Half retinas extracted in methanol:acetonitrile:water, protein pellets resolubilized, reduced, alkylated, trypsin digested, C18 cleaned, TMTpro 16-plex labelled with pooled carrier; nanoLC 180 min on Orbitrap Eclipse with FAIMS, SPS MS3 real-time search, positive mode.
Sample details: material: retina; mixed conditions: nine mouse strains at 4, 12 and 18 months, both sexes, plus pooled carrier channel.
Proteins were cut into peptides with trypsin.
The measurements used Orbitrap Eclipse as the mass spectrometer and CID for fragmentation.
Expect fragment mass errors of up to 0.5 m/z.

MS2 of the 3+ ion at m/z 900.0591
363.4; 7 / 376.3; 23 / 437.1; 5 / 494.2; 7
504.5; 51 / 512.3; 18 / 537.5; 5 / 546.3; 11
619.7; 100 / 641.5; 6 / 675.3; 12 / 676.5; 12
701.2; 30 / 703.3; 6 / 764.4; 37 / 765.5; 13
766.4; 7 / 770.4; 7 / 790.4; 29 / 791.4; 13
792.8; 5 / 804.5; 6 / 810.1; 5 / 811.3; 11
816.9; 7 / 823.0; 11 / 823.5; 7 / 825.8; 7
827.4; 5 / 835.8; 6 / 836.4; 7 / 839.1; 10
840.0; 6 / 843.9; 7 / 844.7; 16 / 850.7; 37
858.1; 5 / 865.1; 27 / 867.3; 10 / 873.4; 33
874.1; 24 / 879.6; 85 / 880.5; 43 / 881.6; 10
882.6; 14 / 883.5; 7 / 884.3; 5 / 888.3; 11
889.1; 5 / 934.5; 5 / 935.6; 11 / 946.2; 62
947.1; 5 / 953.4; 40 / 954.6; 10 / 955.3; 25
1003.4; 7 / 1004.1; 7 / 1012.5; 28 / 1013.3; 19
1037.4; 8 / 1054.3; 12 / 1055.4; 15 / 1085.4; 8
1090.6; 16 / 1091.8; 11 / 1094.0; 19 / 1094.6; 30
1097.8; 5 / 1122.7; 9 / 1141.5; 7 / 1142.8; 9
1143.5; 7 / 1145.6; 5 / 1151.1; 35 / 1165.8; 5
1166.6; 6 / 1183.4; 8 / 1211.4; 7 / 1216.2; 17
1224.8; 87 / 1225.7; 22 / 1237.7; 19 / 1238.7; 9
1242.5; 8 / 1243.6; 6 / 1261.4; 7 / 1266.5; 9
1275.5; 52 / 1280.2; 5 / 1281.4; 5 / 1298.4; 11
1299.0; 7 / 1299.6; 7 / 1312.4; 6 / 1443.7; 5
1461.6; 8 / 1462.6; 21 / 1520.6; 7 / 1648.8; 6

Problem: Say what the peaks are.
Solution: y(5) at 512.3, y(6) +Y at 675.3, y(7) +D at 790.4, y(8) +Y at 953.4, y(10) +ET at 1183.4, y(11) +D at 1298.4, y(12) +Y at 1461.6, b(1) +(tmtpro)-A at 376.3, b(2) +Q at 504.5, b(4) +PY at 764.4, b(5) +D at 879.6, b(7) +PN at 1090.6, b(8) +F at 1237.7, b(9)^2+ +Y at 701.2, b(11)^2+ +DE at 823.0, b(12)^2+ +T at 873.4, b(13)^2+ +Y at 955.3, b(14)^2+ +D at 1012.5, b(15)^2+ +Y at 1094.0, b(16)^2+ +G at 1122.7, b(17)^2+ +G at 1151.1, b(18)^2+ +F at 1224.8, b(19)^2+ +T at 1275.5, y(5)-H2O at 494.2, y(12)-H2O at 1443.7, b(13)-H2O^2+ at 946.2, b(4) iso1 at 765.5, y(7) iso1 at 791.4, b(5) iso1 at 880.5, y(8) iso1 at 954.6, b(8) iso1 at 1238.7

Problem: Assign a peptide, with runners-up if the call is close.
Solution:
1. (tmtpro)-AQPYDPNFYDETYDYGGFTM 0.99